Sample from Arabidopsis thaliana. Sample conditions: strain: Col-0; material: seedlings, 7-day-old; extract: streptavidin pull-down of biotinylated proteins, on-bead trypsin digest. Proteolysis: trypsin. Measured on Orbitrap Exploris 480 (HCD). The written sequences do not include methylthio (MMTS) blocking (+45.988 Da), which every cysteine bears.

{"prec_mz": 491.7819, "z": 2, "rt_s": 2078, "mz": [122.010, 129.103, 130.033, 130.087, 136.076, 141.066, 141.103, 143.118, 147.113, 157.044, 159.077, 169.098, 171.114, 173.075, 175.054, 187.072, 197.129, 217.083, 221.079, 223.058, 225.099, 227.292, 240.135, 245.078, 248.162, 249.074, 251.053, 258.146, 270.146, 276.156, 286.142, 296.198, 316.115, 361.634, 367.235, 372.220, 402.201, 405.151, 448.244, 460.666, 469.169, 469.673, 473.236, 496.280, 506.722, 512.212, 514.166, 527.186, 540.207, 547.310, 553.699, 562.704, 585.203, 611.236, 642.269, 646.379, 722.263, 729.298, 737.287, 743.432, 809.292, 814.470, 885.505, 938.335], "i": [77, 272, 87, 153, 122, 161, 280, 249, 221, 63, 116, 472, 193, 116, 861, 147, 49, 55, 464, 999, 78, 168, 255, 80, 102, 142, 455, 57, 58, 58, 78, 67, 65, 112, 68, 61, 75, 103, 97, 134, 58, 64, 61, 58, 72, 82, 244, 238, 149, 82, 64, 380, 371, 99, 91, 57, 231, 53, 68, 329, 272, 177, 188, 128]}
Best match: PAAPVVAETK
Probability: 0.99
Also possible: nothing close
Modifications: none; Error: -0.3 ppm; Bonds covered: 8 of 9
Ion assignments: y1 +K 147.113, y2 +T 248.162, y4 +AE 448.244, y5 +V 547.310, y6 +V 646.379, y7 +P 743.432, y7²⁺ 372.220, y8 +A 814.470, y9 +A 885.505, b2 +PA 169.098, b3 +A 240.135, y1-H2O 129.103, y1-NH3 130.087, a2 141.103, int(PVV) 296.198, int(APVV) 367.235, int(PVVAE) 496.280